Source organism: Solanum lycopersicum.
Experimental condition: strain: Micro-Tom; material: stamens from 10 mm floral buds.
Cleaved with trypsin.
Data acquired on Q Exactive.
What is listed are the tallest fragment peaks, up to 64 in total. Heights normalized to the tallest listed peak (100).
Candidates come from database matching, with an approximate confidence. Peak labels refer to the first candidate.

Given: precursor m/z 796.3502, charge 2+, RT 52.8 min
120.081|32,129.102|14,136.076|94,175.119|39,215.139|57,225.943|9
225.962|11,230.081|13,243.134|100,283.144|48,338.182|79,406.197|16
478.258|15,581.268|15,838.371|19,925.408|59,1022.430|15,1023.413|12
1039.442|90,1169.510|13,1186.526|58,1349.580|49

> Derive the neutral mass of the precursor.
(m/z − 1.00728) × 2 = 1590.686 Da.

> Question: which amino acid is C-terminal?
Residue: arginine (R).

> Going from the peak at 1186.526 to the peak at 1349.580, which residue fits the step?
The step is 163.054; tyrosine (Y) has residue mass 163.063 and matches it.

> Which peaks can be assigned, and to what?
immonium F at 120.081, immonium Y at 136.076, y1 at 175.119, a2 at 215.139, b2 at 243.134, y2 at 338.182, b3 at 406.197, y4 at 581.268, y6 at 838.371, y7 at 925.408, y8-NH3 at 1022.430, y8 at 1039.442, y9 at 1186.526, y10 at 1349.580

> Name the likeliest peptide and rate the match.
LEYFNSQEQDYR
Chance of being right: 90%
Could also be: none

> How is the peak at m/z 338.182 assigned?
The peak at m/z 338.182 belongs to y2, i.e. the last 2 residues (YR), charge 1+.

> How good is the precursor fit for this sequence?
The calculated m/z comes out at 796.3548, for an error of -5.8 ppm.

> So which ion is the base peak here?
The signal at m/z 243.134 is annotated b2: the first 2 residues (LE), charge 1+.